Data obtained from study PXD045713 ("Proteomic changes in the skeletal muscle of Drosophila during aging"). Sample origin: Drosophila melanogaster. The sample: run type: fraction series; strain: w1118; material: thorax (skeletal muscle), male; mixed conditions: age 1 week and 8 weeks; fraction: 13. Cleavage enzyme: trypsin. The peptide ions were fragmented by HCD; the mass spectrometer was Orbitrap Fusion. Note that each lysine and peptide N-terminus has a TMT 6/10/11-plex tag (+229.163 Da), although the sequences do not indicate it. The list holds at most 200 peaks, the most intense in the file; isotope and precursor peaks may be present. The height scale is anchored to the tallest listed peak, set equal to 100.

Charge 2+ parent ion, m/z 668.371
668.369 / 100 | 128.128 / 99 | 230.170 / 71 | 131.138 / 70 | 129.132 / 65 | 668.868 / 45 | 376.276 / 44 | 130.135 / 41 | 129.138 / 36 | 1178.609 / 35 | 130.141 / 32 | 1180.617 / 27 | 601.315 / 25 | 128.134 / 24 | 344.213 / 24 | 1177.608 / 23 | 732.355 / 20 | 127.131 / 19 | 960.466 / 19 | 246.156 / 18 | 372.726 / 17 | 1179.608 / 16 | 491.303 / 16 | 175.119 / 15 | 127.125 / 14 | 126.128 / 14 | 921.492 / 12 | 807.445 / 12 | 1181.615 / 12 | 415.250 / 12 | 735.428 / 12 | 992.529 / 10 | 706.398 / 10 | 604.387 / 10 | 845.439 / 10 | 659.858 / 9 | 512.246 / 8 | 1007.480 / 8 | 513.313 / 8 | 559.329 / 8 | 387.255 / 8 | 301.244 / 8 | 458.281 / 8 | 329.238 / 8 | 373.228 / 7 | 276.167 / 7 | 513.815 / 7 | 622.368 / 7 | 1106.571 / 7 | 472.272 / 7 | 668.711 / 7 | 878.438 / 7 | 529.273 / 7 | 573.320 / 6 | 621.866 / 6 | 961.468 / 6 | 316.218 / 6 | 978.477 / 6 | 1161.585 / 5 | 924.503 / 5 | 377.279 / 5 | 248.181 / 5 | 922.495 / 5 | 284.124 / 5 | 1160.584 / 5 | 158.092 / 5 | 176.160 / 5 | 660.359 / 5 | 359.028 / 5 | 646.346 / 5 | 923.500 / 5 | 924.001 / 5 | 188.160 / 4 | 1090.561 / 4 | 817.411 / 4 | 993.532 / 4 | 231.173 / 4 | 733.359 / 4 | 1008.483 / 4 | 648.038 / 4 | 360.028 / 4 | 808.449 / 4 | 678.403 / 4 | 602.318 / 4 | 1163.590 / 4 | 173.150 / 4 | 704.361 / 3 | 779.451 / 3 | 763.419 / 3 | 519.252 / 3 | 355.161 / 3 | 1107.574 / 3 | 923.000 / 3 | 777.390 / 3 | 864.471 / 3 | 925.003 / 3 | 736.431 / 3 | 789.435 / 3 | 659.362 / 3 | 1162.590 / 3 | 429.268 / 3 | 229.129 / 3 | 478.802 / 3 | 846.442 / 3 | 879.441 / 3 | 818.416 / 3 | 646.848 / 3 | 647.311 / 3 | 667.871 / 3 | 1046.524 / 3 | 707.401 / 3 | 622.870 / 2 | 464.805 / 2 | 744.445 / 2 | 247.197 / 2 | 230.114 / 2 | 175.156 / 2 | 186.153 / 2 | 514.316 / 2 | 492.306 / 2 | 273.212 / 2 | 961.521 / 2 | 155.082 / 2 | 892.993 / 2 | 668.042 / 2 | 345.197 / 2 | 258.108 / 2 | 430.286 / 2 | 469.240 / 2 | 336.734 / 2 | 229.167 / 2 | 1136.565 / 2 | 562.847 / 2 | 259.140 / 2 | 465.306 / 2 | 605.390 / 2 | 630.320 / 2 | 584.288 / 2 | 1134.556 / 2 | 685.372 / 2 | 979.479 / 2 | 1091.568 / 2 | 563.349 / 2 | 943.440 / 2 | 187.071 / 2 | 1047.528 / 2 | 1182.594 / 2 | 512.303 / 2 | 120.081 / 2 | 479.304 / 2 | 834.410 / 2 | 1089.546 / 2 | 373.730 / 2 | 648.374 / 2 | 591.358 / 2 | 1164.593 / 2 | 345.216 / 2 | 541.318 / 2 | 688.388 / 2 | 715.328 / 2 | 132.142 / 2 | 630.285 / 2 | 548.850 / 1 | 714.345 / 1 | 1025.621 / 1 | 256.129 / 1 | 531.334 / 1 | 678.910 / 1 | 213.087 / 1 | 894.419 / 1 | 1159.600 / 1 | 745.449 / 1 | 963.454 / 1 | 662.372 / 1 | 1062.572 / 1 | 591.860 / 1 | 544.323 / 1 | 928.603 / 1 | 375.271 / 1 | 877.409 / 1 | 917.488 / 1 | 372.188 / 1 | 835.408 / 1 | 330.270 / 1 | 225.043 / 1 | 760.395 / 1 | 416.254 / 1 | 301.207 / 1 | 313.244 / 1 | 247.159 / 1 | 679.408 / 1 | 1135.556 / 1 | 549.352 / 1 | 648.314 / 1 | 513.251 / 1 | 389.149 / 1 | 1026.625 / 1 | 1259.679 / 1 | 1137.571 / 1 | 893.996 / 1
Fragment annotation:
- 126.128: reporter ion
- 127.125: reporter ion
- 127.131: reporter ion
- 128.128: reporter ion
- 128.134: reporter ion
- 129.132: reporter ion
- 129.138: reporter ion
- 130.135: reporter ion
- 130.141: reporter ion
- 131.138: reporter ion
- 132.142: reporter ion isotope
- 230.170: tag ion
- 231.173: tag ion isotope
- 258.108: int(AGE)
- 316.218: a1
- 344.213: b1
- 345.216: b1 isotope
- 376.276: y1
- 377.279: y1 isotope
- 387.255: a2
- 389.149: int(AGEM)
- 415.250: b2
- 416.254: b2 isotope
- 472.272: b3
- 491.303: y2
- 492.306: y2 isotope
- 573.320: a4
- 584.288: b4-NH3
- 601.315: b4
- 602.318: b4 isotope
- 604.387: y3
- 605.390: y3 isotope
- 659.362: precursor-H2O++
- 659.858: precursor-NH3++
- 660.359: precursor-NH3++ isotope
- 668.369: precursor++
- 668.868: precursor++ isotope
- 704.361: a5
- 714.345: b5-H2O
- 715.328: b5-NH3
- 732.355: b5
- 733.359: b5 isotope
- 735.428: y4
- 736.431: y4 isotope
- 845.439: b6
- 846.442: b6 isotope
- 864.471: y5
- 921.492: y6
- 922.495: y6 isotope
- 923.500: y6 2nd isotope
- 924.503: y6 3rd isotope
- 943.440: b7-NH3
- 960.466: b7
- 961.468: b7 isotope
- 992.529: y7
- 993.532: y7 isotope
Peptide matches:
1. NAGEMIDK | near certain
Molecular formula: C51[13C]8H100N12[15N]2O18S
Calculated monoisotopic mass: 1334.7270 Da
Share of listed intensity explained: 62%
Bond coverage: 7 of 7
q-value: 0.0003
Protein match: ATP synthase subunit gamma, mitochondrial (ATPsyngamma, O01666)
Position in protein: 262-269
Precursor neutral mass: 1334.727 Da
Residues whose order the peaks leave open: none
Apparently also in the isolation window: VETFTPGEAR, 2+, precursor 668.36. Ions: y1 175.119, y2 246.156, b2 458.281, y5 529.273, b3 559.329, y6 630.320, b4 706.398, y7 777.390, b5 807.445, y8 878.438, b7 961.521, y9 1007.480, b8 1090.561